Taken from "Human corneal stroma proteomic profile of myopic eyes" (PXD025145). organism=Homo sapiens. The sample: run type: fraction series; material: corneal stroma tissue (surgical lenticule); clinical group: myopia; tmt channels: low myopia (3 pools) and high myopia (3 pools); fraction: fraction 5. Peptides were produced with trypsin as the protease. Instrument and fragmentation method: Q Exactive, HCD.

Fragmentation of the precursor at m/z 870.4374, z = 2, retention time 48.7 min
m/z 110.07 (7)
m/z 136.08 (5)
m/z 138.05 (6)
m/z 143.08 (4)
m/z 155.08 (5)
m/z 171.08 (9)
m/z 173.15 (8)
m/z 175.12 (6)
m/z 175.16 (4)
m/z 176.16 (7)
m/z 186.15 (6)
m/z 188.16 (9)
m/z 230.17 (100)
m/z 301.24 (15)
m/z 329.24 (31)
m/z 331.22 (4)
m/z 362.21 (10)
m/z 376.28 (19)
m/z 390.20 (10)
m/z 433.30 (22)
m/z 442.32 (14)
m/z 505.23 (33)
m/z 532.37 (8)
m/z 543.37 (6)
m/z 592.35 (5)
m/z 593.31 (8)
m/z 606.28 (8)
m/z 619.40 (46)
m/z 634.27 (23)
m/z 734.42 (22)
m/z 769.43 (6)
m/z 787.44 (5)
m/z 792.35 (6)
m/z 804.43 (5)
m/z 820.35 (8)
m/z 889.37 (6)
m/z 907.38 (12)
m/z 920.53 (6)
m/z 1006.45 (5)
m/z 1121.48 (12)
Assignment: [+229.1629]-C[+57.0215]DEWSVN[+0.9840]SVGK[+229.1629]
Estimated confidence: confident
Modified residues: a TMT 6/10/11-plex tag on the N-terminus, carbamidomethylation on C1, deamidation on N7 and a TMT 6/10/11-plex tag on K11
Precursor error: +0.0 ppm
Share of listed intensity explained: 67%
Protein: Serotransferrin (TF, P02787)
Position in protein: 374-384
Species: Homo sapiens
Observed mass: 1738.860 Da
Order not shown by the fragments: none
Fragment ions:
- 230.17: cleaved tag
- 362.21: a1
- 376.28: y1
- 390.20: b1
- 433.30: y2
- 505.23: b2
- 532.37: y3
- 606.28: a3
- 619.40: y4
- 634.27: b3
- 734.42: y5
- 792.35: a4
- 820.35: b4
- 889.37: b5-H2O
- 907.38: b5
- 920.53: y7
- 1006.45: b6
- 1121.48: b7